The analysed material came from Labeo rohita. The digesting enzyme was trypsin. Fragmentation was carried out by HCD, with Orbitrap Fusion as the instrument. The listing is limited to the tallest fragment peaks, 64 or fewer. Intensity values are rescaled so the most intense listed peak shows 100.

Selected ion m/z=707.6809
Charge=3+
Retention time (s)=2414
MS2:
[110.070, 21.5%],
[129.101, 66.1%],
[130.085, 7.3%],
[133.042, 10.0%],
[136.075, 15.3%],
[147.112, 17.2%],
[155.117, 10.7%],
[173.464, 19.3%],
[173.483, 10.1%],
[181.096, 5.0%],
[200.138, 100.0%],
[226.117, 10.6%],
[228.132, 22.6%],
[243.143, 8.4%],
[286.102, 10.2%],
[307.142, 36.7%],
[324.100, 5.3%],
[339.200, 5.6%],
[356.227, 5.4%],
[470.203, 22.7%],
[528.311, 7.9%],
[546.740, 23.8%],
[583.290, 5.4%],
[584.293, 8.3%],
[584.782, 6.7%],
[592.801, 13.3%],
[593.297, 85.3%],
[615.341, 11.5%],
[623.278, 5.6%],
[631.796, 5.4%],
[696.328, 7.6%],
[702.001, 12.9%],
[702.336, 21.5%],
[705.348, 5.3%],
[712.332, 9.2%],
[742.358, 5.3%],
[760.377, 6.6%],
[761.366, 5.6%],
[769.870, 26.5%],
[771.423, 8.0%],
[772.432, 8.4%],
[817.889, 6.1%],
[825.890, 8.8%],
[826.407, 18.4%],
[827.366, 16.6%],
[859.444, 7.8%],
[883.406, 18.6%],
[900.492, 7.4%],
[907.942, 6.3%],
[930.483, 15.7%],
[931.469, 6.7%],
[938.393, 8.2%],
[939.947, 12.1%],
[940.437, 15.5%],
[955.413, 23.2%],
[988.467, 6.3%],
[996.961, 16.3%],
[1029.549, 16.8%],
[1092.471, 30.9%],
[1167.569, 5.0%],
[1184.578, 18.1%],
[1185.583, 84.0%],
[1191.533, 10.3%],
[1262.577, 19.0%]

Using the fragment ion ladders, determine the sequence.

For precursor m/z 707.6809 and charge 3+: neutral mass 2120.021 Da.

Series: y; read from: C-terminus; start: water plus a proton (19.018):
y1 147.112: +128.094 = K
y2 307.142: +160.030 = C(+57.02)
y3 470.203: +163.061 = Y
y4 583.290: +113.087 = L/I
y5 712.332: +129.042 = E
y6 827.366: +115.034 = D
y7 955.413: +128.047 = Q
y8 1092.471: +137.058 = H
y9 1191.533: +99.062 = V
y10 1262.577: +71.044 = A
Gap between the last y ion and the whole peptide (MH+): 858.45 = an unassigned stretch

In the b series, reading runs from the N-terminus and begins at a proton (1.007):
b2 243.143: +242.136 = maybe E + L/I, or K + N; order not shown
b3 356.227: +113.084 = L/I
b? 760.377: +404.150 = an unassigned stretch
b? 859.444: +99.067 = V
b? 930.483: +71.039 = A
b? 1029.549: +99.066 = V

The steps fix [242.136]L[404.150]VAVHQDELYC(cam)K, where a mass stands for residues that they leave open. L stands for leucine or isoleucine, which have the same mass.

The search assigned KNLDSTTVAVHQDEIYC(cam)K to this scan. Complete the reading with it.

- KN: calculated 242.138, observed 242.136
- DSTT: calculated 404.154, observed 404.150
The peptide's calculated mass is 2120.021 Da.

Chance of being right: 90%
Not ruled out: KNLDSTTVAVHENEIYC(cam)K 5%
Fragment matches for the leading candidate: [(110.07, "imm. H"), (129.10, "y1-H2O"), (130.09, "y1-NH3"), (133.04, "imm. C(cam)"), (136.08, "imm. Y"), (147.11, "y1"), (200.14, "int(NL-CO)"), (226.12, "b2-NH3"), (228.13, "int(NL)"), (243.14, "b2"), (307.14, "y2"), (324.10, "int(YC(cam))"), (339.20, "b3-NH3"), (356.23, "b3"), (470.20, "y3"), (546.74, "y8²⁺"), (583.29, "y4"), (623.28, "y10-NH3²⁺"), (631.80, "y10²⁺"), (702.00, "parent-NH3³⁺"), (702.34, "parent-NH3³⁺ isotope"), (705.35, "b13²⁺"), (712.33, "y5"), (742.36, "b7-H2O"), (760.38, "b7"), (761.37, "b14-NH3²⁺"), (769.87, "b14²⁺"), (817.89, "b15-NH3²⁺"), (825.89, "y14²⁺"), (826.41, "b15²⁺"), (827.37, "y6"), (859.44, "b8"), (883.41, "y15²⁺"), (907.94, "b16²⁺"), (930.48, "b9"), (938.39, "y7-NH3"), (939.95, "y16²⁺"), (955.41, "y7"), (996.96, "y17²⁺"), (1029.55, "b10"), (1092.47, "y8"), (1191.53, "y9"), (1262.58, "y10")]